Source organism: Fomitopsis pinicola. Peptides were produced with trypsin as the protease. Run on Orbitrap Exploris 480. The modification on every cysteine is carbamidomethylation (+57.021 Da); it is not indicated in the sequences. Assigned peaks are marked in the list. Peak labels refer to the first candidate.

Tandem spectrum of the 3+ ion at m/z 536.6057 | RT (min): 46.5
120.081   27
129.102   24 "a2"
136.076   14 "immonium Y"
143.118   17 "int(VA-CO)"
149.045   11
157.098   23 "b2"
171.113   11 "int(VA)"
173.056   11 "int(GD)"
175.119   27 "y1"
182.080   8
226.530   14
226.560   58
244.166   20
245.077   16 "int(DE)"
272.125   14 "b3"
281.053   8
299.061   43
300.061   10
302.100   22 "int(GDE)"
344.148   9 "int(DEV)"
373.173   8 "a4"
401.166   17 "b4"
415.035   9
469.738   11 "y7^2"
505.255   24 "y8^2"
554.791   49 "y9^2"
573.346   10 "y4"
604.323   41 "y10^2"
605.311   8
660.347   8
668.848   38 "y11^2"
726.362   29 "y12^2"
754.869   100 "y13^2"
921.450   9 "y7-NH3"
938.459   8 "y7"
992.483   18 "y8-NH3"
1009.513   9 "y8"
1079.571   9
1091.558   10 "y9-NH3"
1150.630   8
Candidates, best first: {"VGDEVVASYDELRR": "near certain, 99%"}
Mods: none
Chemical formula: C68H110N20O25
Precursor mass error: +0.1 ppm
Share of listed intensity explained: 70%
Bond coverage: 9 of 13
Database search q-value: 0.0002
Protein match: Alanine--tRNA ligase (ALA1, S8E422)
Location: 583-596
Neutral mass: 1606.795 Da
Order not shown by the fragments: S8-D10, E11-R13